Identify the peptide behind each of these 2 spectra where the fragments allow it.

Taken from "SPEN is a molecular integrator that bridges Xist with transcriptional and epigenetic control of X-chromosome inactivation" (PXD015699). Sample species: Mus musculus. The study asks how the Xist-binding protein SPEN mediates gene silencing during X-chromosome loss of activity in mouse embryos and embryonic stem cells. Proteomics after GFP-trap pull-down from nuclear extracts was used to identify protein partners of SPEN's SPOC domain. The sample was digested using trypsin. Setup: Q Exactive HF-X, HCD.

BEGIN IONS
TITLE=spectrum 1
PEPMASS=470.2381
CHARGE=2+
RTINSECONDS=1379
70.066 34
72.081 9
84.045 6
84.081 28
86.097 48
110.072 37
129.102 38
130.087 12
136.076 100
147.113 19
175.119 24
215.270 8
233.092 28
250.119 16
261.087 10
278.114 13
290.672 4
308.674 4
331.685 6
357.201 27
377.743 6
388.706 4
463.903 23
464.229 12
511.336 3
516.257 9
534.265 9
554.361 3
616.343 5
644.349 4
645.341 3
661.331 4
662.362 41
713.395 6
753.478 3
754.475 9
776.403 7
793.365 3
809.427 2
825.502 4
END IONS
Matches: {"YNPRFDK": "75%"}
Assignments:
- 136.076: immonium Y
- 662.362: y5
- 129.102: y1-H2O
- 70.066: immonium P
- 84.081: immonium K-NH3
- 147.113: y1
- 250.119: a2
- 278.114: b2
- 130.087: y1-NH3
- 261.087: b2-NH3
- 516.257: internal PRFD
- 776.403: y6
- 331.685: y5++
- 388.706: y6++
- 644.349: y5-H2O
- 645.341: y5-NH3
- 793.365: b6

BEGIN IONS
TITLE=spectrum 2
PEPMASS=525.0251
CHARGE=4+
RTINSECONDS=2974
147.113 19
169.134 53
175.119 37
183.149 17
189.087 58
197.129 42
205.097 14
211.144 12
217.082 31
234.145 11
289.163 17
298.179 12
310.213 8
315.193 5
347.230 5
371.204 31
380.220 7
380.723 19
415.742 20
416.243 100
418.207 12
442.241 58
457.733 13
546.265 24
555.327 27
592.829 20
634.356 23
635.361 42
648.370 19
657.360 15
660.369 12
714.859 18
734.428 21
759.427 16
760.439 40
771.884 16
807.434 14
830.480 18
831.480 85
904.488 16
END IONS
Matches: {"RVDALNDEIRQLQQENR": "99%"}
Error: -0.5 ppm | Explained intensity: 25%
Assignments:
- 442.241: b4
- 175.119: y1
- 371.204: b3
- 555.327: b5
- 546.265: y4
- 592.829: y9++
- 714.859: y11++
- 289.163: y2
- 771.884: y12++
- 418.207: y3